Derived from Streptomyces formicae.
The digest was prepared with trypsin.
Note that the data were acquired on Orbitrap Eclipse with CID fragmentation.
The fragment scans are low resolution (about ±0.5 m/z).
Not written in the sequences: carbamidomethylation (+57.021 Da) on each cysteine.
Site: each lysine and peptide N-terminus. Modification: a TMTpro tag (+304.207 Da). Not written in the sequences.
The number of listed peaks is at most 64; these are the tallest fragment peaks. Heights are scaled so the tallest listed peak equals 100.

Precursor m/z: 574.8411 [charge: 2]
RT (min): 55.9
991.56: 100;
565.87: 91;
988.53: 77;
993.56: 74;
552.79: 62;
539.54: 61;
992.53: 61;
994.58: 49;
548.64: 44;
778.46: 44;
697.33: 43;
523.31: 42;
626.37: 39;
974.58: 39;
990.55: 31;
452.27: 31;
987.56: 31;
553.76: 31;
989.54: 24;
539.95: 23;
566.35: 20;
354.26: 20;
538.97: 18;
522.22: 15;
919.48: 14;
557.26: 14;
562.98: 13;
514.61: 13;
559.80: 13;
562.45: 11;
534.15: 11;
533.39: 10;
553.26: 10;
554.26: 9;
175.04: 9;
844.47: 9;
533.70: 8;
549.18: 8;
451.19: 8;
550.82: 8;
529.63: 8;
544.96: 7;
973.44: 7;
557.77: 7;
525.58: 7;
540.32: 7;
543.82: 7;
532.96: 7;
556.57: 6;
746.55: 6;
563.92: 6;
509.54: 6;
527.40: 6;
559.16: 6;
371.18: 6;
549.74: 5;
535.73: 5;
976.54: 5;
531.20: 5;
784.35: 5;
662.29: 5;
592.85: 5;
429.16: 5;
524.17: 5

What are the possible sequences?
FAPGTPVR - 0.95

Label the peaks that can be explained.
175.04 → y1
354.26 → y3-NH3
371.18 → y3
452.27 → b1
523.31 → b2
524.17 → b2 13C
565.87 → prec-H2O²⁺
626.37 → y6
697.33 → y7
778.46 → b5
974.58 → b7

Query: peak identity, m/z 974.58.
m/z 974.58, ion b7, the first 7 residues (FAPGTPV), charge 1+.

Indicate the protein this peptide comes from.
Helicase, SNF2/RAD54 family (KY5_0550, A0A291Q233), residues 566 to 573.

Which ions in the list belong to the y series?
y1, y3, y6 and y7.

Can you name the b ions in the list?
b1, b2, b5 and b7.